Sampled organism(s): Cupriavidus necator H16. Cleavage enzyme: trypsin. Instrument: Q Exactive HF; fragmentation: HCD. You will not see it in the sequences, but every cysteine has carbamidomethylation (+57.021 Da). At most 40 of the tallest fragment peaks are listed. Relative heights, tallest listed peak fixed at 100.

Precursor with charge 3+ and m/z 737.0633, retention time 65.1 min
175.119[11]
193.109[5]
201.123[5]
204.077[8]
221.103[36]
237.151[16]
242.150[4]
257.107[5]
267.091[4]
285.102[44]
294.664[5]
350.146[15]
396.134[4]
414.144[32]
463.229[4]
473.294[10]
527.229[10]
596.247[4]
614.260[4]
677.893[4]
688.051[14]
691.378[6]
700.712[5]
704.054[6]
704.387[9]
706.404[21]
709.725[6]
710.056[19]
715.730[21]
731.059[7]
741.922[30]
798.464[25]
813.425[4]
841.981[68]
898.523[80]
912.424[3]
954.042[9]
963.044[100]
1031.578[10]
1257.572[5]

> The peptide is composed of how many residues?
Residues: 20.

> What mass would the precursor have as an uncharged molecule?
2208.168 Da, obtained as 3 × (m/z − 1.00728).

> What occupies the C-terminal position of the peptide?
Residue: arginine (R).

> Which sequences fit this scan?
M[+15.9949]HELSLAGGILQLLEDAARR [high, 99%]

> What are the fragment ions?
m/z 175.119: y1
m/z 201.123: LS internal
m/z 221.103: b2-CH4SO
m/z 237.151: y4++
m/z 242.150: LQ internal
m/z 257.107: a2
m/z 267.091: b2-H2O
m/z 285.102: b2
m/z 294.664: y5++
m/z 350.146: b3-CH4SO
m/z 396.134: b3-H2O
m/z 414.144: b3
m/z 463.229: b4-CH4SO
m/z 473.294: y4
m/z 527.229: b4
m/z 596.247: b5-H2O
m/z 614.260: b5
m/z 677.893: y12++
m/z 688.051: y19+++
m/z 706.404: y13++
m/z 715.730: parent-CH4SO+++
m/z 731.059: parent-H2O+++
m/z 741.922: y14++
m/z 798.464: y15++
m/z 813.425: y7-NH3
m/z 841.981: y16++
m/z 898.523: y17++
m/z 912.424: b9
m/z 954.042: y18-H2O++
m/z 963.044: y18++
m/z 1031.578: y19++